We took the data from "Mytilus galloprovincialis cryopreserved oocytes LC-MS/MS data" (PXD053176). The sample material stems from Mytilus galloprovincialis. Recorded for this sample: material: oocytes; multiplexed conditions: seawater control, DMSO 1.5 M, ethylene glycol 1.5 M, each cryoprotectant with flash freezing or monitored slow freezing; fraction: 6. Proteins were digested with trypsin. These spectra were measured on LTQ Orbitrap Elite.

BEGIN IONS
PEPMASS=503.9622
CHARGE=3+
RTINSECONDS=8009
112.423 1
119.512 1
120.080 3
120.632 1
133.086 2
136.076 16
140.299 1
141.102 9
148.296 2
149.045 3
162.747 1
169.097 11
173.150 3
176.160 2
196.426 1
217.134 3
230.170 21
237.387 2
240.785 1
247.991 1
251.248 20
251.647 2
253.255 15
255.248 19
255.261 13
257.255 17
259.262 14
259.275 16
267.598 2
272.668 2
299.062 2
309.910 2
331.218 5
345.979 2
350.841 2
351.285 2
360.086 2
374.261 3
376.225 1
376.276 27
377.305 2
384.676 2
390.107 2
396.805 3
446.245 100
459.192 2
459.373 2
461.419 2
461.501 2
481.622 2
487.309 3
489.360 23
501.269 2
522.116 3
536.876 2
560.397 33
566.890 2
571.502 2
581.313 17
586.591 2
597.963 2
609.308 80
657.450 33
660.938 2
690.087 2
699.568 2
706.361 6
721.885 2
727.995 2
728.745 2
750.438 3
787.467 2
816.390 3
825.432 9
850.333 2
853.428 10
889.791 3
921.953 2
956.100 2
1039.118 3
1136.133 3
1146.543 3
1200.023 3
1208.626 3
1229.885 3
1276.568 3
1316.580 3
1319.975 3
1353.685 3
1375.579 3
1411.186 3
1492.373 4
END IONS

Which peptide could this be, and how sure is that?
  [+229.1629]-TDYPFPALK[+229.1629] - 99%

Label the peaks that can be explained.
120.08: immonium F
136.08: immonium Y
141.10: int PA-CO
169.10: int PA
230.17: cleaved tag
331.22: b_1
376.28: y_1
446.25: b_2
489.36: y_2
560.40: y_3
581.31: a_3
609.31: b_3
657.45: y_4
706.36: b_4
825.43: a_5
853.43: b_5

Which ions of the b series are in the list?
b1, b2, b3, b4 and b5.

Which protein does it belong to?
Cytochrome c oxidase subunit 4 (G5D8W4), residues 17 to 25.

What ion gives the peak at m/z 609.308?
That peak, m/z 609.308, is b_3: the first 3 residues (TDY), charge 1+.

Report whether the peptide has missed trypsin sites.
No missed sites.